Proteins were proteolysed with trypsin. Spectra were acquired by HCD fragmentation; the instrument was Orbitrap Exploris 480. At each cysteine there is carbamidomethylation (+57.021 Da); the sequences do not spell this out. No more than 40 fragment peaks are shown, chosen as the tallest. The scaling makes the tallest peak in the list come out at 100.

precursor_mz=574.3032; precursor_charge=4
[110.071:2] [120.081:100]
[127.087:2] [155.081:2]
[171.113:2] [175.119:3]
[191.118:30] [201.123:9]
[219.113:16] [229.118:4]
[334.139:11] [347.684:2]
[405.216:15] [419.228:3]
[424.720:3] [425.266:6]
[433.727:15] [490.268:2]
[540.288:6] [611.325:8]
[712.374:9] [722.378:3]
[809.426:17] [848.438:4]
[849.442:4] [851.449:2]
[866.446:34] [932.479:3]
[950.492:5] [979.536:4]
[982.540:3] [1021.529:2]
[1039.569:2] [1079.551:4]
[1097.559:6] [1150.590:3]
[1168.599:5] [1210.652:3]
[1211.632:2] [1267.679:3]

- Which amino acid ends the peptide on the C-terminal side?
  Arginine, R.

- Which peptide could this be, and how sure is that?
  1. FADILEAHGITFIGPTADHIR (99%)

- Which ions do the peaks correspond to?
  Imm-F (120.08), y8 (866.45), a2 (191.12), y7 (809.43), b2 (219.11), y8^2 (433.73), y7^2 (405.22), b3 (334.14), y6 (712.37), DI-CO internal (201.12), y5 (611.33), y3 (425.27), y4 (540.29), b11 (1168.60), DI internal (229.12), y9 (979.54), y8-H2O (848.44), y1 (175.12), GITF internal (419.23), b11-H2O (1150.59), y8-H2O^2 (424.72), Imm-H (110.07), GP internal (155.08), GI internal (171.11), y6-H2O^2 (347.68), y9^2 (490.27), GP-CO internal (127.09)